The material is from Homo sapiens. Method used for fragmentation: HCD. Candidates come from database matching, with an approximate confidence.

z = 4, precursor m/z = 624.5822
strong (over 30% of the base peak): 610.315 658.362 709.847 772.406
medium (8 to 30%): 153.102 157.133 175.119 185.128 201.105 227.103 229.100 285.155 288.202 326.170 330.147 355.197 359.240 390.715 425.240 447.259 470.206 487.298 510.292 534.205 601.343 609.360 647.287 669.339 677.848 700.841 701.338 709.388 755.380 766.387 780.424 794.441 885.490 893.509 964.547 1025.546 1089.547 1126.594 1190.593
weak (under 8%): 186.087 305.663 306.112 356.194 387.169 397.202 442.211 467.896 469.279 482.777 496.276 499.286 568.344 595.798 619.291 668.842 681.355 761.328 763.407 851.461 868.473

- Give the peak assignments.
  y1 at 175.119; y2 at 288.202; y3 at 359.240; y4 at 487.298; y5 at 601.343; y6 at 658.362; y7 at 772.406; y8 at 885.490; y10 at 1089.547; y11 at 1190.593; y11++ at 595.798; y13++ at 709.847; y14++ at 766.387; b2 at 185.128; b5 at 510.292; b6 at 609.360; b8 at 794.441; b9 at 893.509; b10 at 964.547; y7-NH3 at 755.380; y10-CH4SO at 1025.546; y11-CH4SO at 1126.594; y13-CH4SO++ at 677.848; y13-H2O++ at 700.841; y13-NH3++ at 701.338; a2 at 157.133; int. GQ at 186.087; int. PM-CO at 201.105; int. PE at 227.103; int. PM at 229.100; int. VGQ at 285.155; int. TGM(+15.99) at 306.112; int. PEV at 326.170; int. PMT at 330.147; int. GQVA at 356.194; int. PMTG at 387.169; int. PEVV at 425.240; int. PMTGM(+15.99) at 534.205; int. PEVVGQ at 610.315; int. PMTGM(+15.99)I at 647.287

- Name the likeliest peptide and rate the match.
  IAPEVVGQVAIPMTGM(+15.99)INGNQAIR
Probability: 0.98

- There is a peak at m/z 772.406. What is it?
  Ion: y7. m/z: 772.406. Corresponds to the last 7 residues (NGNQAIR), charge 1+.